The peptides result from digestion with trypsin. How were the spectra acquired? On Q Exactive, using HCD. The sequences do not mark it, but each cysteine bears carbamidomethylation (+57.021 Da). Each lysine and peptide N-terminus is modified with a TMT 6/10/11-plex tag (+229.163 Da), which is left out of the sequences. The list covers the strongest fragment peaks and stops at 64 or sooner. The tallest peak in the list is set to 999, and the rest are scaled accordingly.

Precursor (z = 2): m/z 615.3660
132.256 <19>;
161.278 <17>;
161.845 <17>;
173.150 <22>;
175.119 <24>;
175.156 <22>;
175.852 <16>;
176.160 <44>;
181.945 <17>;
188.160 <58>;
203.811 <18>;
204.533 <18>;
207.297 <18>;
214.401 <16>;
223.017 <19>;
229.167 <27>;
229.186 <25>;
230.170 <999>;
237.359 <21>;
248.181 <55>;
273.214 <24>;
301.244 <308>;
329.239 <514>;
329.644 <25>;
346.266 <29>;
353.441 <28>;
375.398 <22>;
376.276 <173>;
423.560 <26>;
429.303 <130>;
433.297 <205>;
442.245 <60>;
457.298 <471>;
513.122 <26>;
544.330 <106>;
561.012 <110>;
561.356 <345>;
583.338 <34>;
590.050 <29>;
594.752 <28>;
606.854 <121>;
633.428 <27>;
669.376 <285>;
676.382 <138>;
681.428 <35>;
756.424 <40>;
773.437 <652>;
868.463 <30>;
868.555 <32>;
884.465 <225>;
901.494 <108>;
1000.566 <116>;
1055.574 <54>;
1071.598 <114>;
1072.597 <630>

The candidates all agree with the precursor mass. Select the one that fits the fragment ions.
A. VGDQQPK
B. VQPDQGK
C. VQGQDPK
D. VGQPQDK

B
Per candidate, the matched b and y ions number 3 for A, 9 for B, 5 for C and 3 for D.

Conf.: almost certain, 99%
Peak assignments: 230.170 = cleaved tag, 773.437 = y5, 329.239 = b1, 457.298 = b2, 561.356 = y3, 301.244 = a1, 669.376 = b4, 884.465 = y6-NH3, 433.297 = y2, 376.276 = y1, 676.382 = y4, 429.303 = a2, 606.854 = precursor-NH3++, 901.494 = y6, 544.330 = y3-NH3, 442.245 = y6-H2O++